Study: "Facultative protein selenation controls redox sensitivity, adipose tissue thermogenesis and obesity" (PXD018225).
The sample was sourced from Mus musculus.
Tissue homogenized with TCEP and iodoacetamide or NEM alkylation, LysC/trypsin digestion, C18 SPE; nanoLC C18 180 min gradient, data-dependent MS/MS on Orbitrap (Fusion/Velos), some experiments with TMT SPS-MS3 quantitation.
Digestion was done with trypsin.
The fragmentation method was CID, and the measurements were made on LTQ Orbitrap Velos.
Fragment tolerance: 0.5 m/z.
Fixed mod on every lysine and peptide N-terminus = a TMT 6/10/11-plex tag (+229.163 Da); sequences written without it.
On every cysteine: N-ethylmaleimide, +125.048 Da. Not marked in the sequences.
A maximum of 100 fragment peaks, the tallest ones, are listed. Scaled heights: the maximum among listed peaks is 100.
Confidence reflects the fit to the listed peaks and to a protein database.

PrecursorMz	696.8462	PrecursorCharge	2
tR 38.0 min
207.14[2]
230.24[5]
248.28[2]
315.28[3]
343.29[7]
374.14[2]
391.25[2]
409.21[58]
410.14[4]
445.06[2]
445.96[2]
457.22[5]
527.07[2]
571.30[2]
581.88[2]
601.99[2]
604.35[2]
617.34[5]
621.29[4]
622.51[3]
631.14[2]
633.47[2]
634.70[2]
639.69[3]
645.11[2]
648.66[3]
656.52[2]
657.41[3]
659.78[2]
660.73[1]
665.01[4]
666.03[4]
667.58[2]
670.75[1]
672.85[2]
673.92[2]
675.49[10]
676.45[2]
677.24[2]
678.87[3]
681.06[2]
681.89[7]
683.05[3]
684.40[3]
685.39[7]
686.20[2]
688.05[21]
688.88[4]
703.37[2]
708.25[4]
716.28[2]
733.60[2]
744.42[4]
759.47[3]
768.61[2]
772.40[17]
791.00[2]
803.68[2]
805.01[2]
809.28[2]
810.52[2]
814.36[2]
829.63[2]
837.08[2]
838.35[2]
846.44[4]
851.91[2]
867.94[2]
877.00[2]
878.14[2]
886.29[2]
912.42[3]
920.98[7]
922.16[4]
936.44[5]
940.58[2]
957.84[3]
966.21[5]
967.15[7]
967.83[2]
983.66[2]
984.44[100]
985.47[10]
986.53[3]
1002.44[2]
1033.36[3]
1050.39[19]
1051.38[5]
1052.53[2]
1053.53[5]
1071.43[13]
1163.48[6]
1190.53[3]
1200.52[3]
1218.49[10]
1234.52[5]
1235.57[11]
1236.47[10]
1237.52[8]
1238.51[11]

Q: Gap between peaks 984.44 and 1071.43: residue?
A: It works out to 86.99, which fits serine (S) (residue mass 87.03).

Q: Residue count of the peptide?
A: Length: 9 residues.

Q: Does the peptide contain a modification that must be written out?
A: No, there is none to report.

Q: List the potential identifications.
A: LNCSPDSFR
How sure: near certain
Other contenders: -

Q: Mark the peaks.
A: 315.28 (a(1)), 343.29 (b(1)), 391.25 (y(3)-H2O), 409.21 (y(3)), 410.14 (y(3) 13C), 457.22 (b(2)), 621.29 (y(5)), 657.41 (a(3)), 685.39 (b(3)), 686.20 (b(3) 13C), 688.05 (parent-H2O++), 708.25 (y(6)), 744.42 (a(4)), 772.40 (b(4)), 936.44 (y(7)), 984.44 (b(6)), 985.47 (b(6) 13C), 1033.36 (y(8)-NH3), 1050.39 (y(8)), 1051.38 (y(8) 13C), 1053.53 (b(7)-H2O), 1071.43 (b(7)), 1190.53 (a(8)), 1200.52 (b(8)-H2O), 1218.49 (b(8))